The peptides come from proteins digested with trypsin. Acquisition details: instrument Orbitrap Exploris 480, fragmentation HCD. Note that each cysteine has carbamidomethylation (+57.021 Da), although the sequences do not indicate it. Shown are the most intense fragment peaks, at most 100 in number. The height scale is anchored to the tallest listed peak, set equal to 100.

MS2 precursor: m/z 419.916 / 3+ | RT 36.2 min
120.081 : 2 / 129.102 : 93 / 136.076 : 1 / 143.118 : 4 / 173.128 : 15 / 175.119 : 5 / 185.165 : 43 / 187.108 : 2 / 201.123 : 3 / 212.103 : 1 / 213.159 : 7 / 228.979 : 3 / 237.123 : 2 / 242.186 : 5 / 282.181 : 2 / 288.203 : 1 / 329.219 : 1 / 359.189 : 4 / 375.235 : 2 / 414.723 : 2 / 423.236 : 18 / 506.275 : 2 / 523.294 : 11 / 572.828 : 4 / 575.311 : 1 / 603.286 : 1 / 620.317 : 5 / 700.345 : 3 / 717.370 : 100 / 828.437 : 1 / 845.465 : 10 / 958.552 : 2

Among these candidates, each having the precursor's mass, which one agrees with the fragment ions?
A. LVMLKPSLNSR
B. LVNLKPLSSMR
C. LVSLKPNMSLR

C, i.e. LVSLKPNMSLR.

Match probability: 0.99
Assignments: 175.119: y(1); 288.203: y(2); 375.235: y(3); 506.275: y(4); 620.317: y(5); 717.370: y(6); 359.189: y(6) 2+; 845.465: y(7); 423.236: y(7) 2+; 958.552: y(8); 523.294: y(9) 2+; 572.828: y(10) 2+; 213.159: b(2); 603.286: y(5)-NH3; 700.345: y(6)-NH3; 828.437: y(7)-NH3; 414.723: y(7)-NH3 2+; 282.181: b(3)-H2O; 185.165: a(2); 173.128: int SL-CO; 187.108: int VS; 201.123: int SL; 212.103: int PN; 242.186: int LK; 329.219: int SLK